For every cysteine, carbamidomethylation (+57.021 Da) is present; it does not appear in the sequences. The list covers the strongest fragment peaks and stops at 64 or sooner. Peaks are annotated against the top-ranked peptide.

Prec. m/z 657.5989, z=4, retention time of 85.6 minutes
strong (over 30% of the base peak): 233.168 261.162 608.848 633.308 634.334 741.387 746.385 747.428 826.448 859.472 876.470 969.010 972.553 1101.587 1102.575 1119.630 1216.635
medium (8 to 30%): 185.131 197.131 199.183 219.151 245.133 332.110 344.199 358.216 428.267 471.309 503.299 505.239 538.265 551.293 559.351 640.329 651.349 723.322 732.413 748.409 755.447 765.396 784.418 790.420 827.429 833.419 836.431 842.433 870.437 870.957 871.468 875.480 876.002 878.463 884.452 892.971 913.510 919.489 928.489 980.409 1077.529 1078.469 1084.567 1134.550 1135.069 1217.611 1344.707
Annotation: 233.168 -> a2, 261.162 -> b2, 503.299 -> y4, 551.293 -> y9++, 633.308 -> b11-H2O++, 634.334 -> y5, 741.387 -> y12++, 747.428 -> y6, 826.448 -> y14++, 875.480 -> y7, 969.010 -> y16++, 1077.529 -> y18++, 1084.567 -> y9-NH3, 1101.587 -> y9, 1134.550 -> y19++, 1344.707 -> y11
Potential peptides: {"IFVNGCWVGIHKDPEQLMNTLR": "99%"}
Modifications: only the fixed ones; Calculated monoisotopic mass: 2626.3148 Da; Error: +19.6 ppm; Bonds covered: 12 of 21; Protein match: DNA-directed RNA polymerase II subunit RPB2 (POLR2B, P30876); Organism: Homo sapiens; Precursor neutral mass: 2626.366 Da; Residues whose order the peaks leave open: I1-F2, G5-C6, W7-V8, G9-I10, K12-D13, P14-E15, N19-R22

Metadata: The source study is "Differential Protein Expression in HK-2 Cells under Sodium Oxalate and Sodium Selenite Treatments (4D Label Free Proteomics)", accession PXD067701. Source organism: Homo sapiens. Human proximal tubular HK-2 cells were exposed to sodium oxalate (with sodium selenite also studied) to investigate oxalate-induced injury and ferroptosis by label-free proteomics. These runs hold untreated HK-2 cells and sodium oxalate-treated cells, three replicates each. The digestion used trypsin. The instrument was Q Exactive, and the fragmentation method was HCD.